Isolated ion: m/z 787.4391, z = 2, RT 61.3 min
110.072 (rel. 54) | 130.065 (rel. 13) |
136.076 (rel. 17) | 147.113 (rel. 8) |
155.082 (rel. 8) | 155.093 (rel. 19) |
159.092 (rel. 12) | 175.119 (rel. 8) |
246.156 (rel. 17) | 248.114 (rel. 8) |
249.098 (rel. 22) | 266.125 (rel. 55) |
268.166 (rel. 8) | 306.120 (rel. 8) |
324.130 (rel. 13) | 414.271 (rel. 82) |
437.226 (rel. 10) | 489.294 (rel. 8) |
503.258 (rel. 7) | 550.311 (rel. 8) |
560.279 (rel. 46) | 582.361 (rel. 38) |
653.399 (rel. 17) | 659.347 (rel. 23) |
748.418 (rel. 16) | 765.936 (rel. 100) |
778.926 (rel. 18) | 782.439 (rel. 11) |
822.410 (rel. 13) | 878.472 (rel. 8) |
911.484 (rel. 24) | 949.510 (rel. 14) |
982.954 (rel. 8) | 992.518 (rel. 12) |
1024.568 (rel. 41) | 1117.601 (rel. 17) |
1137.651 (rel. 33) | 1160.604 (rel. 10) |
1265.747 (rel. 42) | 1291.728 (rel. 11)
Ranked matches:
#1 HQK[Carbamyl]IIEEAPAPGIK (confidence 90%)
Mods: carbamylation on K3; Chemical formula: C70H116N20O21; Calculated monoisotopic mass: 1572.8624 Da; Bonds covered: 9 of 13; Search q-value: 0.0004; Precursor neutral mass: 1572.864 Da; Residues the ladder does not order: H1-Q2, P9-A10, P11-I13
Peaks accounted for: y4 = 414.271, b2 = 266.125, H immonium = 110.072, y10 = 1024.568, y6 = 582.361, y11 = 1137.651, y9 = 911.484, b2-NH3 = 249.098, p-NH3²⁺ = 778.926, y7 = 653.399, b8 = 992.518, y8 = 782.439, y12-NH3 = 1291.728, b3 = 437.226, b10 = 1160.604, internal-PGI = 268.166, internal-PG = 155.082, b2-H2O = 248.114, y1 = 147.113, b4 = 550.311

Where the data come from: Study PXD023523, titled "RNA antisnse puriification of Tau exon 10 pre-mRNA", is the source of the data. Species sampled: Homo sapiens. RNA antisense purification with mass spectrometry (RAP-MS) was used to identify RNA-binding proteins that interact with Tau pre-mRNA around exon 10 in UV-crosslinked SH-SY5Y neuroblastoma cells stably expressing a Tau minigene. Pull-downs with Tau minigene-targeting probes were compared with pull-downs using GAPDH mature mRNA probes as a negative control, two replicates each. Experimental condition: strain: SH-SY5Y; material: cells; genotype: stably expressing Tau minigene; treatment: Tau minigene pre-mRNA probe pull-down; extract: RNA antisense purification after UV crosslinking. The proteins underwent trypsin digestion. Fragmentation by HCD; spectra measured on Q Exactive HF.